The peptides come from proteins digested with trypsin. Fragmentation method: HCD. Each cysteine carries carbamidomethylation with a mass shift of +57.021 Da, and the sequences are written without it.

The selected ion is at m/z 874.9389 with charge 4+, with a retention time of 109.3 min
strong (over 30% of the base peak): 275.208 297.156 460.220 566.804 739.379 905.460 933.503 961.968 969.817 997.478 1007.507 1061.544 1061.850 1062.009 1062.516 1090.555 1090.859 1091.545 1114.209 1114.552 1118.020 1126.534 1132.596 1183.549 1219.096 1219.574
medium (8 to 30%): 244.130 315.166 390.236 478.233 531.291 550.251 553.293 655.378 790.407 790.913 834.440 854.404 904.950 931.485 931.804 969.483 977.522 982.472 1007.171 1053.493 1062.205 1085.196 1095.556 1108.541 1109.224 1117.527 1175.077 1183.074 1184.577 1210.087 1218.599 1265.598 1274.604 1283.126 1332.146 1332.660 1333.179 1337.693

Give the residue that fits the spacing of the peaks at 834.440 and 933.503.
The spacing of 99.063 matches valine (V), whose residue mass is 99.068.

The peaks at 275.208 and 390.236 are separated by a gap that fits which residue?
The residue matching the gap of 115.028 is aspartate (D), residue mass 115.027.

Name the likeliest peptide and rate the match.
[Carbamyl]-LASYLDKVQALEEANNDLENKIQDWYDKK
P(correct): 0.99

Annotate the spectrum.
{"y2": 275.208, "y3": 390.236, "y4": 553.293, "y5": 739.379, "y6": 854.404, "y7": 982.472, "y8": 1095.556, "y10": 1337.693, "y12^2": 790.407, "y14^2": 904.950, "y15^2": 961.968, "y16^2": 997.478, "y17^2": 1062.009, "y18^2": 1126.534, "y19^2": 1183.074, "y20^2": 1218.599, "y22^2": 1332.146, "y24^3": 969.483, "y25^3": 1007.171, "y27^3": 1090.555, "y28^3": 1114.209, "b3": 315.166, "b4": 478.233, "b7": 834.440, "b8": 933.503, "b9": 1061.544, "b9^2": 531.291, "b10": 1132.596, "b10^2": 566.804, "b28^3": 1117.527, "y17-NH3^2": 1053.493, "y18-NH3^2": 1118.020, "y20-NH3^2": 1210.087, "b3-H2O": 297.156, "b4-H2O": 460.220, "b18-NH3^2": 1007.507, "internal-DK": 244.130, "y14^2+i": 905.460, "y17^2+i": 1062.516, "y28^3+i": 1114.552, "y20^2+i": 1219.096}

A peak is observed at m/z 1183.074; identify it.
That peak, m/z 1183.074, is y19^2: the last 19 residues (LEEANNDLENKIQDWYDKK), charge 2+.

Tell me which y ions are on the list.
y2, y3, y4, y5, y6, y7, y8, y10, y12, y14, y15, y16, y17, y18, y19, y20, y22, y24, y25, y27 and y28.